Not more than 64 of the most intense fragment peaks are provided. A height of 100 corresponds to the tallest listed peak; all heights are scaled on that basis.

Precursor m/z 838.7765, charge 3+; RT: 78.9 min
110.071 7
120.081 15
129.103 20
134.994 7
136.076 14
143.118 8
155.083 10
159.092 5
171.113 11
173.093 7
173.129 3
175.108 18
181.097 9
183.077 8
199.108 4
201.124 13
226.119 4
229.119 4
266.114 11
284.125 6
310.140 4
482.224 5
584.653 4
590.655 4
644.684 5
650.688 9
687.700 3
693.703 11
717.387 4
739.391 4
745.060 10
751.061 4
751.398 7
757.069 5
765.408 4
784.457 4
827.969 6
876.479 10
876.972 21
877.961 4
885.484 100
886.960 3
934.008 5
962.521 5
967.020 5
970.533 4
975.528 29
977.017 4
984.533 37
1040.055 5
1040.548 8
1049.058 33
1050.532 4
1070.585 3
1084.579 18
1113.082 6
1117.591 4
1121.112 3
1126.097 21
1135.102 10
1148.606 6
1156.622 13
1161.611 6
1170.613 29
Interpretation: QLFEELRRLAPITSDPTEATAVG (probable, 90%)
PTMs: none; Error: -1.9 ppm; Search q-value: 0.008; Organism: Homo sapiens; Stretches of unproven order: Q1-T13, V22-G23
Annotation: 175.108 y2, 784.457 b13++, 827.969 b14++, 885.484 b15++, 934.008 b16++, 984.533 b17++, 1049.058 b18++, 1084.579 b19++, 1135.102 b20++, 1170.613 b21++, 876.479 b15-H2O++, 876.972 b15-NH3++, 975.528 b17-H2O++, 1040.055 b18-H2O++, 1040.548 b18-NH3++, 1126.097 b20-H2O++, 1161.611 b21-H2O++, 143.118 int. AV-CO, 155.083 int. AT-H2O, 171.113 int. AV, 173.093 int. AT, 181.097 int. PT-H2O, 199.108 int. PT, 120.081 imm F

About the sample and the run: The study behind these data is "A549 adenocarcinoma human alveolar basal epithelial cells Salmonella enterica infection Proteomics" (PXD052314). Species in the dataset: Escherichia coli and Homo sapiens. Sample conditions: strain: A549; material: cells. Undigested sample; no protease applied. Recorded with HCD fragmentation (instrument: Orbitrap Exploris 480).